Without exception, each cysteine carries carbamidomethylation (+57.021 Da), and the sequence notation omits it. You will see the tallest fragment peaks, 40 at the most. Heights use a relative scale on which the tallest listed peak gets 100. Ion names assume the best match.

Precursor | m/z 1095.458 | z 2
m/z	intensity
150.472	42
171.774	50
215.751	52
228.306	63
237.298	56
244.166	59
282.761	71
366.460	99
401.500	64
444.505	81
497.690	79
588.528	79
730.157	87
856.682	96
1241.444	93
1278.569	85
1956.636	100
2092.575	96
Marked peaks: y2 +PK = 244.17
Match: QKANEEDEQEEGGDGASGDPK [60%]
Neutral mass: 2188.901 Da

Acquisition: The material is from Mus musculus. Conditions of this sample: material: RNA pull-down eluate from differentiated neuronal cell lysate; extract: desthiobiotinylated RNA affinity purification. enzyme=trypsin. Source instrument: Q Exactive HF. Processing: isotope clusters collapsed and converted to charge 1; other peaks left as measured.